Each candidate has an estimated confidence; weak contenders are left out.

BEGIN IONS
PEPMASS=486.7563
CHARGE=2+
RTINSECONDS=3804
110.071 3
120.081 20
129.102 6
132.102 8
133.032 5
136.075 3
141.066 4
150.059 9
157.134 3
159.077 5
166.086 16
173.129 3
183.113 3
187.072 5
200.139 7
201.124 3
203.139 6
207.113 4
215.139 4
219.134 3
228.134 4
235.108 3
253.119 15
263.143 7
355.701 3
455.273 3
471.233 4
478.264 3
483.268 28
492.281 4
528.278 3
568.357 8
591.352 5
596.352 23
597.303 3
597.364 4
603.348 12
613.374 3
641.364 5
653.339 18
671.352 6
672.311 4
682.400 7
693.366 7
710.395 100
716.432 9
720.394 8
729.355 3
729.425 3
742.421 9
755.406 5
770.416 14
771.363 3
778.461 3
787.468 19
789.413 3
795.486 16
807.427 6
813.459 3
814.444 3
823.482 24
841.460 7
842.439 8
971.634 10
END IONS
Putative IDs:
  KYTVVESF (confidence 90%)
Mods: none; Calculated mass: 971.4964 Da; Precursor mass error: +1.7 ppm; Intensity explained: 15%; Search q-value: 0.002; Protein: Tetratricopeptide repeat protein 39B (TTC39B, Q5VTQ0); Position in protein: 209-216; Organism: Homo sapiens; Precursor neutral mass: 971.498 Da
Fragment ions: 120.08 [imm. F], 136.08 [imm. Y], 166.09 [y1], 235.11 [y2-H2O], 253.12 [y2], 492.28 [b4], 591.35 [b5], 720.39 [b6], 789.41 [b7-H2O], 807.43 [b7]

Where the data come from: Sampled organism(s): Homo sapiens. Conditions of this sample: material: primary tumor tissue (large intestine); clinical group: colorectal adenocarcinoma; extract: HLA class I peptides (W6/32 immunoprecipitation). No protease digestion was performed before the peptides were measured. Spectrometer: Orbitrap Ascend.